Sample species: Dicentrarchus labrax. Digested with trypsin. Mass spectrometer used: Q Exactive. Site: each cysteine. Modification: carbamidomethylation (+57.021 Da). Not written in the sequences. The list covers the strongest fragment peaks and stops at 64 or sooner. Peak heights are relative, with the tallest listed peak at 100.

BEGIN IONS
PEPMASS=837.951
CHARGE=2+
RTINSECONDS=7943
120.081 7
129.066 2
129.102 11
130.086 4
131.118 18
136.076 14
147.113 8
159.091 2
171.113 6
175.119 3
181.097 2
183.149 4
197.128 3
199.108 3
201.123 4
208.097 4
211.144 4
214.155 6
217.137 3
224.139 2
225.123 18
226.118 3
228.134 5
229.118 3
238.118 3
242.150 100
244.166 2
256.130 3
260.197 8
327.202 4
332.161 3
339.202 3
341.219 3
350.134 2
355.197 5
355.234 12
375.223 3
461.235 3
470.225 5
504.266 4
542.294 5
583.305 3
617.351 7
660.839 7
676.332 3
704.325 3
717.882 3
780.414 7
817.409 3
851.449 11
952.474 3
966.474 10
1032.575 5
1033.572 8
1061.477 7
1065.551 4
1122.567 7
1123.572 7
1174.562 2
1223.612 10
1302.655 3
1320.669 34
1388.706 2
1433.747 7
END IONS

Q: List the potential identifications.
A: IQLPTGVDAYLEDLK (99%)

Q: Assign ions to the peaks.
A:
b2	242.150
y12	1320.669
b2-NH3	225.123
imm Y	136.076
b3	355.234
y1-H2O	129.102
y7	851.449
y11	1223.612
y8	966.474
y1	147.113
y2	260.197
y6	780.414
y13	1433.747
y12++	660.839
y10 isotope	1123.572
y10	1122.567
y5	617.351
a2	214.155
int. PT-CO	171.113
int. PTGVD	470.225
int. PTGV	355.197
y9	1065.551
int. LP	211.144
int. DL-CO	201.123
int. LP-CO	183.149
y4	504.266
y1-NH3	130.086
int. PTG	256.130
int. PT	199.108
int. DL	229.118
y3	375.223
int. PTG-H2O	238.118
int. QLP	339.202
y12-H2O	1302.655
int. DAY	350.134
b2-H2O	224.139
int. PT-H2O	181.097